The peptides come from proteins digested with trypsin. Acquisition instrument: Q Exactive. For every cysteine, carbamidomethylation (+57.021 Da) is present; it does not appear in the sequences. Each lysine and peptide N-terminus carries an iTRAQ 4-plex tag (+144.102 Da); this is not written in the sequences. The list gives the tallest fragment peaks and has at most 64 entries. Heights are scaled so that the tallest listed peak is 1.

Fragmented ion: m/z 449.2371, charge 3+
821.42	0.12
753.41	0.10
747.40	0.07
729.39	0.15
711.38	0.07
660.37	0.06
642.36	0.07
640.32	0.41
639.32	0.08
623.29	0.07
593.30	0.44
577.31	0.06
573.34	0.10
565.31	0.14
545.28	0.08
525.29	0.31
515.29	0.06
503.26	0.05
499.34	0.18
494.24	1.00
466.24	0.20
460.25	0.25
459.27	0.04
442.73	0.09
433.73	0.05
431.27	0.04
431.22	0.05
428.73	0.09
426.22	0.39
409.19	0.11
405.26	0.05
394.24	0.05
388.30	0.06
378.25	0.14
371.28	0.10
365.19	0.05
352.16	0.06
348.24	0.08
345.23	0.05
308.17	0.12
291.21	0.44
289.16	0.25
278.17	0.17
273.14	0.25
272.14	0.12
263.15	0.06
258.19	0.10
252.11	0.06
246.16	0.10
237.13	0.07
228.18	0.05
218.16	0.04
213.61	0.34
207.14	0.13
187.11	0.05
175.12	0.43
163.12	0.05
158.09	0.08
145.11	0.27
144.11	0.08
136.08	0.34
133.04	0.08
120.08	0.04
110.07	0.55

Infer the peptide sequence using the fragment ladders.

Precursor m/z 449.2371 at 3+ works out to 1344.689 Da neutral mass.

y ladder (C-terminus first), start = water + proton (19.018):
y1 175.12: +156.10 = R
y2 289.16: +114.04 = N
y3 426.22: +137.06 = H
y4 525.29: +99.07 = V
y5 640.32: +115.03 = D
Step from the final y ion to the whole peptide (MH+): 705.38 = an unresolved gap

From a start of one proton (1.007), the b ions read from the N-terminal end:
b1 308.17: +307.16 = Y with the terminal +144.10
b2 365.19: +57.02 = G
b3 494.24: +129.05 = E
b4 593.30: +99.06 = V
b6 821.42: +228.12 = tentatively D + L/I, or E + V, order unknown

Between the cleavages of b 593.30 and y 640.32, by the precursor mass: 113.08 = L/I

Sequence matched: YGEVIDVHNR (theoretical mass 1344.691 Da). The ladders do not distinguish L from I.

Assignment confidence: very high, 99%
Fragment assignments: y1 at 175.12, y2 at 289.16, y3 at 426.22, y3^2 at 213.61, y4 at 525.29, y4^2 at 263.15, y5 at 640.32, b1 at 308.17, b2 at 365.19, b3 at 494.24, b4 at 593.30, b6 at 821.42, y1-NH3 at 158.09, y2-NH3 at 272.14, y3-NH3 at 409.19, y5-NH3 at 623.29, a3 at 466.24, a4 at 565.31, VH internal at 237.13, HN internal at 252.11, DVH internal at 352.16, imm. H at 110.07, imm. Y at 136.08, intact tag at 145.11